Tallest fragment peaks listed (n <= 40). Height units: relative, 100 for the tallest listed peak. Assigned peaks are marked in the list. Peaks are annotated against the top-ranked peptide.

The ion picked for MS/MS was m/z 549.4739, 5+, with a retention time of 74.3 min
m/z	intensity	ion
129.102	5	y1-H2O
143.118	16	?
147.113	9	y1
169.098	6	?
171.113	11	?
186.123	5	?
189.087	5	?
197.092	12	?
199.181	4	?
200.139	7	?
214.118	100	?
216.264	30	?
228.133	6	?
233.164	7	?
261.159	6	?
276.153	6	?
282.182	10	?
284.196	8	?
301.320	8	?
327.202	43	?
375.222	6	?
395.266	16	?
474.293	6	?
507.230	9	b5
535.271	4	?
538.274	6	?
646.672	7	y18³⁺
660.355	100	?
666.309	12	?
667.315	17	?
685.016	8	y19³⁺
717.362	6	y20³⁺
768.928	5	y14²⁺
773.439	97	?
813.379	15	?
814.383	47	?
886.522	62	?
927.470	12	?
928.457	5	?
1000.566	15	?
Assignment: HTGPNSPDTANDGFVRLRGLPFGCSK (prob. 0.60)
Neutral mass: 2742.333 Da
Looks chimeric with: VNILGEVVEK, charge 2, m/z 550.32; its peaks: 214.118 -> b2, 276.153 -> y2, 327.202 -> b3, 375.222 -> y3, 474.293 -> y4, 660.355 -> y6, 773.439 -> y7, 886.522 -> y8, 1000.566 -> y9

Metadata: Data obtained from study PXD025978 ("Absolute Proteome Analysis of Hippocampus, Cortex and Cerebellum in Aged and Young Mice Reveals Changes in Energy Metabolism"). Species of origin: Mus musculus. The sample: strain: C57BL/10J; extract: SDS lysate, MED FASP LysC and trypsin digest. Digestion protease: trypsin. How were the spectra acquired? On Q Exactive HF, using HCD.